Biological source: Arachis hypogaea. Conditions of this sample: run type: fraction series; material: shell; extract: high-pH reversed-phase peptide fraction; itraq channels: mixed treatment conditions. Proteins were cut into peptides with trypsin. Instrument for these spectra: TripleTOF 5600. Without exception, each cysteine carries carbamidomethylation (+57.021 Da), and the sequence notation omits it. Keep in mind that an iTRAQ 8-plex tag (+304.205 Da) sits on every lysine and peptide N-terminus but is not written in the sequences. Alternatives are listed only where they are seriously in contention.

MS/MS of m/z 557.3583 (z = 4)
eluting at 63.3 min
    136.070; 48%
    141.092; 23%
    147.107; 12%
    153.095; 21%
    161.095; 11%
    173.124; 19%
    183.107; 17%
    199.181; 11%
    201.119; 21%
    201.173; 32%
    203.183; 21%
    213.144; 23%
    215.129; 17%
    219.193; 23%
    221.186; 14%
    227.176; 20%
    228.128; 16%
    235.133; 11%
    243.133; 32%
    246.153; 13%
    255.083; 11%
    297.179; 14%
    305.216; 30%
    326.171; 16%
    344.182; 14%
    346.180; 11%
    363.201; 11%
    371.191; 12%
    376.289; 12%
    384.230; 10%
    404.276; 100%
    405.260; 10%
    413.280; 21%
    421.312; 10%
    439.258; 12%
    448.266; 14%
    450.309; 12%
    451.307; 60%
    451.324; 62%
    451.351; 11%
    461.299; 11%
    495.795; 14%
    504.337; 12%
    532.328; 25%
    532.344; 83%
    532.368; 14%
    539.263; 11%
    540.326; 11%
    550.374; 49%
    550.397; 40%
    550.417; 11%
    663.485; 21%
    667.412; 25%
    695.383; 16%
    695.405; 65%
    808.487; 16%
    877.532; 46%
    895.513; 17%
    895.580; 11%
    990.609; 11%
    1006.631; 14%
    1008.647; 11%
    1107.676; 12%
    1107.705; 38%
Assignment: VQYLSLVLLETIVK
Posterior probability: 99%
Chemical formula: C91[13C]14H180N22[15N]2O27
Precursor mass error: +8.1 ppm
Order taken from the database: L6-V7, L9-I12
Peak labels: [(451.324, "y1"), (550.397, "y2"), (1006.631, "y6"), (404.276, "b1"), (532.344, "b2"), (695.405, "b3"), (808.487, "b4"), (895.513, "b5"), (1107.676, "b7"), (990.609, "b6-H2O"), (376.289, "a1"), (504.337, "a2"), (667.412, "a3"), (326.171, "internal-LET-H2O"), (344.182, "internal-LET"), (413.280, "internal-LSLV")]